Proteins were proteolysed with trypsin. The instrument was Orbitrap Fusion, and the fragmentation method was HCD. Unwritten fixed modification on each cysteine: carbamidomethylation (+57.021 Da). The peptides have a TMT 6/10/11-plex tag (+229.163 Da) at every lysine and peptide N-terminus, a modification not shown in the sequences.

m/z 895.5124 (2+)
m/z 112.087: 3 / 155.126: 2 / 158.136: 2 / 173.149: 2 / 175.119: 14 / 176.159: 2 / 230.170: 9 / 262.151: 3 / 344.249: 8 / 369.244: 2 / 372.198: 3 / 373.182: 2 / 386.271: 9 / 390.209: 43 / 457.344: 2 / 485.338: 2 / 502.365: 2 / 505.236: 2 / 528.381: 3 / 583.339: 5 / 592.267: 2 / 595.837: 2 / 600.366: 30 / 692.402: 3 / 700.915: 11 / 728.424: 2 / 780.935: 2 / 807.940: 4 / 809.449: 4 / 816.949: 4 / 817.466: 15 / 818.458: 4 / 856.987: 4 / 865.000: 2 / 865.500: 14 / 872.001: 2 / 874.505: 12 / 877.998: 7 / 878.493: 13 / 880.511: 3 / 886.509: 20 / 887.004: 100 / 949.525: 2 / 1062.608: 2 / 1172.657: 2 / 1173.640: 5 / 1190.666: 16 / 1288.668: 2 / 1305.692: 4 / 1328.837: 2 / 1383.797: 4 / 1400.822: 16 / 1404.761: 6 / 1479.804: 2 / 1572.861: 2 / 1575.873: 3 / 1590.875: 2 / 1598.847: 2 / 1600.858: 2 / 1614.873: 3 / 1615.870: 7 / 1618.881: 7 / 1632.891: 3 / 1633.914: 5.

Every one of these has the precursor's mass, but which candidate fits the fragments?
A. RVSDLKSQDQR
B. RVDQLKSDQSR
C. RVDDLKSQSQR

Best fit: B

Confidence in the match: 99%
Labelled peaks: 112.087 imm R-NH3 | 175.119 y1+ | 230.170 tag ion | 262.151 y2+ | 372.198 y3-H2O+ | 373.182 y3-NH3+ | 386.271 b1+ | 390.209 y3+ | 457.344 a2+ | 485.338 b2+ | 505.236 y4+ | 583.339 b3-NH3+ | 592.267 y5+ | 595.837 y8++ | 600.366 b3+ | 692.402 b8-NH3++ | 700.915 b8++ | 728.424 b4+ | 886.509 prec-H2O++ | 887.004 prec-NH3++ | 949.525 y6+ | 1062.608 y7+ | 1172.657 y8-H2O+ | 1173.640 y8-NH3+ | 1190.666 y8+ | 1288.668 y9-NH3+ | 1305.692 y9+ | 1383.797 b8-NH3+ | 1400.822 b8+ | 1404.761 y10+